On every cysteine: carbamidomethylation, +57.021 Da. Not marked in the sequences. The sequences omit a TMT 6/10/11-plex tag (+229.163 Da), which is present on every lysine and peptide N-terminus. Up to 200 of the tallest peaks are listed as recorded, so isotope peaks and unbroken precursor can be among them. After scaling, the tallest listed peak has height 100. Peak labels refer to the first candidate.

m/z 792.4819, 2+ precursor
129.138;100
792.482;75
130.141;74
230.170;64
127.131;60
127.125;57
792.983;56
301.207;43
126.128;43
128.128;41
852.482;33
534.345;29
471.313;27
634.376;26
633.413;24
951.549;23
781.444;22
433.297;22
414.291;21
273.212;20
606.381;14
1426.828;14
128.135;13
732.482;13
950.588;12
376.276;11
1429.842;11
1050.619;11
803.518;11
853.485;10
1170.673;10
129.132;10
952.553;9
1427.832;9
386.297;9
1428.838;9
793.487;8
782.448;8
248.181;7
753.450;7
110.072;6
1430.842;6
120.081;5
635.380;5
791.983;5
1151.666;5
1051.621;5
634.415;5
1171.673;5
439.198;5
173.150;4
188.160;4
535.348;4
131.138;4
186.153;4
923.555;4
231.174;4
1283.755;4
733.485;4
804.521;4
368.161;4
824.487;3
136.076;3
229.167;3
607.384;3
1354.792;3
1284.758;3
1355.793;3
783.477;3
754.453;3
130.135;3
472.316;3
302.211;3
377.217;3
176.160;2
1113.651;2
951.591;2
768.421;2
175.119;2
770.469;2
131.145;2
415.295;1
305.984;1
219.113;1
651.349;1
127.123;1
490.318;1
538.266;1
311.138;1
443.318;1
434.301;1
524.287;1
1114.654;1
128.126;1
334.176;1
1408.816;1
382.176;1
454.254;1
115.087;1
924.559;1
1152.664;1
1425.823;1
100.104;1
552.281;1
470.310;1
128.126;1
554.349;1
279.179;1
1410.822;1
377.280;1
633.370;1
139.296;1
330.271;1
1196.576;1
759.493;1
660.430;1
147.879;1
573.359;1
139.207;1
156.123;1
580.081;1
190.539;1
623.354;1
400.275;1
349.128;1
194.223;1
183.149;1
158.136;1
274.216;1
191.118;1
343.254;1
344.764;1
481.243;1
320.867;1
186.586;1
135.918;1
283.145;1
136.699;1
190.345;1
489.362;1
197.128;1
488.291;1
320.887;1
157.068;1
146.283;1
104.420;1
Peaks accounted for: 376.276 [y1 +K], 433.297 [y2 +G], 534.345 [y3 +T], 633.413 [y4 +V], 732.482 [y5 +V], 803.518 [y6 +A], 950.588 [y7 +F], 1113.651 [y8 +Y], 1170.673 [y9 +G], 1283.755 [y10 +L], 301.207 [b1 +A], 414.291 [b2 +L], 471.313 [b3 +G], 634.376 [b4 +Y], 781.444 [b5 +F], 852.482 [b6 +A], 951.549 [b7 +V], 1050.619 [b8 +V], 1151.666 [b9 +T], 633.370 [y10-H2O²⁺], 273.212 [a1], 386.297 [a2], 443.318 [a3], 606.381 [a4], 753.450 [a5], 824.487 [a6], 923.555 [a7], 783.477 [prec-H2O²⁺], 792.482 [prec²⁺], 191.118 [internal FA-CO], 219.113 [internal FA], 283.145 [internal YF-CO], 311.138 [internal YF], 334.176 [internal LGY], 368.161 [internal GYF], 382.176 [internal YFA], 439.198 [internal GYFA], 481.243 [internal LGYF], 120.081 [F immonium], 136.076 [Y immonium], 230.170 [tag ion], 126.128 [reporter ion], 127.123 [reporter ion], 127.125 [reporter ion], 127.131 [reporter ion], 128.126 [reporter ion], 128.126 [reporter ion], 128.128 [reporter ion], 128.135 [reporter ion], 129.132 [reporter ion], 129.138 [reporter ion], 130.135 [reporter ion], 130.141 [reporter ion], 131.138 [reporter ion], 131.145 [reporter ion], 231.174 [tag ion M+1], 274.216 [a1 M+1], 302.211 [b1 M+1], 377.280 [y1 M+1], 415.295 [b2 M+1], 434.301 [y2 M+1], 472.316 [b3 M+1], 535.348 [y3 M+1], 607.384 [a4 M+1], 634.415 [y4 M+1], 635.380 [b4 M+1], 733.485 [y5 M+1], 754.453 [a5 M+1], 782.448 [b5 M+1], 792.983 [prec²⁺ M+1], 793.487 [prec²⁺ M+2], 804.521 [y6 M+1], 853.485 [b6 M+1], 924.559 [a7 M+1], 951.591 [y7 M+1], 952.553 [b7 M+1], 1051.621 [b8 M+1], 1114.654 [y8 M+1], 1152.664 [b9 M+1], 1171.673 [y9 M+1], 1284.758 [y10 M+1]
Best hit: ALGYFAVVTGK
Reliability: 0.99
Calculated monoisotopic mass: 1582.9489 Da | Intensity explained: 90% | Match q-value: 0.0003 | Precursor neutral mass: 1582.949 Da | Order taken from the database: none

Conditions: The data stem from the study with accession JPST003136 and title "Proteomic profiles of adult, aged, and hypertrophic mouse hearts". The specimen is from Mus musculus. Sample details: strain: C57BL/6J; material: heart left ventricle. Digestion enzyme: trypsin. Instrument and fragmentation method: Q Exactive, HCD.